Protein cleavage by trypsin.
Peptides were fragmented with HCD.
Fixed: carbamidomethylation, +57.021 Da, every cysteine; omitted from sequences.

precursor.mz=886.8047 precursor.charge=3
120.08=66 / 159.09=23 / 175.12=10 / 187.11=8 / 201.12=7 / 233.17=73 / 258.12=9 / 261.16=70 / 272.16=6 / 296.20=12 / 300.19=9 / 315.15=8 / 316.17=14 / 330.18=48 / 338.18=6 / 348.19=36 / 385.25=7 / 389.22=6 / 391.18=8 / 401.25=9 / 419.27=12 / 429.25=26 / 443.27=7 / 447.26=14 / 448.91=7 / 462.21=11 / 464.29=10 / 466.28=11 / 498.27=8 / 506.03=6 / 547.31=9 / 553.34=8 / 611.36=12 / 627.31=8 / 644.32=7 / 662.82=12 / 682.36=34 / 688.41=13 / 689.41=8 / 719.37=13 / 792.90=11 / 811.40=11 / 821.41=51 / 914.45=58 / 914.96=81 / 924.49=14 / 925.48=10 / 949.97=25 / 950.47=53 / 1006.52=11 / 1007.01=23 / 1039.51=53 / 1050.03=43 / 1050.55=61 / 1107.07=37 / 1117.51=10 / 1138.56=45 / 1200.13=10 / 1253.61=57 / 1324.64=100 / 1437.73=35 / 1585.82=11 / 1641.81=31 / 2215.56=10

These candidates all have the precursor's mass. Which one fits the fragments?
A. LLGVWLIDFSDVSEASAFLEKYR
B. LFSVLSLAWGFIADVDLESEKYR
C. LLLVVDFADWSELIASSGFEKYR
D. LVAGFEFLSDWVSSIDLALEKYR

LFSVLSLAWGFIADVDLESEKYR, candidate B.

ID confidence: very strong, 99%
Matched peaks: y11 1324.64, y15++ 13C 914.96, a2 233.17, b2 261.16, immonium F 120.08, y15++ 914.45, y10 1253.61, y8 1039.51, y16++ 13C 950.47, y14++ 821.41, b3-H2O 330.18, y9 1138.56, y18++ 1050.03, b3 348.19, y12 1437.73, y5 682.36, y14 1641.81, b4-H2O 429.25, y16++ 949.97, immonium W 159.09, y17++ 13C 1007.01, y7 924.49, b4 447.26, y12++ 719.37, a4 419.27, y11++ 662.82, y17++ 1006.52, y3 466.28, y6 811.40, int. AWGF 462.21, y13++ 792.90, y1 175.12, int. SVL 300.19, int. AW 258.12, int. WGF 391.18, int. SV 187.11, y10++ 627.31, int. AWG 315.15, int. LS 201.12, int. LSLA 385.25, y2 338.18, int. SLA 272.16